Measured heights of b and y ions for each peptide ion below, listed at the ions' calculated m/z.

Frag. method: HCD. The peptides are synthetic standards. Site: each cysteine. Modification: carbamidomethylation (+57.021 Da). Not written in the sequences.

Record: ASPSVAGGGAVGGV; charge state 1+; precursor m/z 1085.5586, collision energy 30
331.198 <23>[y4+] 442.230 <42>[b5+] 513.267 <30>[b6+] 573.299 <41>[y8+] 644.336 <60>[y9+] 684.331 <59>[b9+] 755.368 <100>[b10+] 854.437 <39>[b11+] 927.489 <97>[y12+]

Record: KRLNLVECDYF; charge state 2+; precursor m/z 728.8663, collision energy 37
166.086 <32>[y1+] 285.203 <10>[b2+] 313.211 <6>[b5++] 329.150 <21>[y2+] 362.745 <6>[b6++] 398.287 <3>[b3+] 427.266 <8>[b7++] 507.282 <4>[b8++] 512.330 <22>[b4+] 564.795 <15>[b9++]
625.414 <47>[b5+] 724.483 <55>[b6+] 853.525 <58>[b7+] 1013.556 <4>[b8+] 1128.583 <100>[b9+] 1291.646 <3>[b10+]

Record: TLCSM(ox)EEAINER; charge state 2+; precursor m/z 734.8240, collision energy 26
175.119 <8>[y1+] 215.139 <25>[b2+] 304.162 <8>[y2+] 375.170 <17>[b3+] 418.204 <41>[y3+] 462.202 <3>[b4+] 504.227 <3>[y8++] 531.289 <19>[y4+] 547.743 <3>[y9++] 602.326 <28>[y5+]
609.237 <3>[b5+] 627.758 <100>[y10++] 684.300 <7>[y11++] 731.368 <23>[y6+] 738.280 <4>[b6+] 860.411 <29>[y7+] 867.322 <5>[b7+] 938.359 <5>[b8+] 1007.446 <18>[y8+] 1051.443 <5>[b9+]
1094.478 <51>[y9+] 1254.509 <39>[y10+] 1294.529 <2>[b11+]

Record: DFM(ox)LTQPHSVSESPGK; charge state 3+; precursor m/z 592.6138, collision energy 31
147.113 <29>[y1+] 204.134 <10>[y2+] 263.103 <19>[b2+] 301.187 <60>[y3+] 388.219 <24>[y4+] 410.138 <32>[b3+] 464.230 <24>[y9++] 512.757 <100>[y10++] 517.262 <3>[y5+] 604.294 <21>[y6+]
627.310 <11>[y12++] 683.852 <14>[y13++] 703.362 <14>[y7+] 738.327 <3>[b13++] 757.369 <18>[y14++] 790.394 <37>[y8+] 927.453 <18>[y9+] 1024.506 <60>[y10+]

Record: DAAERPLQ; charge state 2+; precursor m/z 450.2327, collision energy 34
147.076 <30>[y1+] 187.071 <51>[b2+] 258.108 <6>[b3+] 260.160 <3>[y2+] 357.213 <9>[y3+] 513.314 <23>[y4+] 543.252 <7>[b5+] 642.357 <47>[y5+] 713.394 <100>[y6+] 753.389 <7>[b7+]
784.431 <2>[y7+]

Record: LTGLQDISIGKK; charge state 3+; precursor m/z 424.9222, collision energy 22
147.113 <3>[y1+] 215.139 <28>[b2+] 223.160 <1>[y4++] 266.676 <4>[y5++] 272.160 <2>[b3+] 323.218 <6>[y6++] 332.229 <7>[y3+] 380.732 <2>[y7++] 385.245 <2>[b4+] 444.761 <11>[y8++]
445.313 <4>[y4+] 501.303 <5>[y9++] 529.814 <100>[y10++] 532.345 <18>[y5+] 580.338 <68>[y11++] 628.330 <6>[b6+] 645.429 <3>[y6+] 760.456 <5>[y7+] 888.515 <3>[y8+]

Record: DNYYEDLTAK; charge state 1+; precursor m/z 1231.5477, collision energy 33
147.113 <10>[y1+] 218.150 <17>[y2+] 230.077 <80>[b2+] 319.198 <40>[y3+] 393.140 <100>[b3+] 432.282 <39>[y4+] 547.309 <35>[y5+] 556.204 <25>[b4+] 676.351 <22>[y6+] 685.246 <15>[b5+]
800.273 <22>[b6+] 839.415 <11>[y7+] 913.357 <10>[b7+] 1002.478 <8>[y8+] 1014.405 <5>[b8+] 1116.521 <5>[y9+]

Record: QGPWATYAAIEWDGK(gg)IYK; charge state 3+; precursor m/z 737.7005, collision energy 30
147.113 <22>[y1+] 186.087 <11>[b2+] 283.140 <4>[b3+] 310.176 <23>[y2+] 423.260 <12>[y3+] 512.267 <10>[y7++] 540.257 <5>[b5+] 576.788 <4>[y8++] 633.330 <7>[y9++] 641.304 <8>[b6+]
665.398 <6>[y4+] 722.420 <57>[y5+] 804.367 <14>[b7+] 836.422 <8>[y13++] 837.446 <66>[y6+] 875.405 <19>[b8+] 946.442 <27>[b9+] 1013.507 <5>[y16++] 1023.526 <100>[y7+] 1059.526 <7>[b10+]
1152.568 <83>[y8+] 1265.652 <26>[y9+] 1336.690 <10>[y10+] 1407.727 <7>[y11+]

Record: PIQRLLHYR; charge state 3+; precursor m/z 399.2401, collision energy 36
175.119 <64>[y1+] 211.144 <6>[b2+] 238.124 <8>[y3++] 248.156 <14>[b4++] 338.182 <29>[y2+] 429.259 <8>[y6++] 475.241 <40>[y3+] 493.288 <48>[y7++] 495.304 <9>[b4+] 549.830 <100>[y8++]
588.325 <25>[y4+] 608.388 <2>[b5+] 701.409 <31>[y5+] 721.472 <5>[b6+]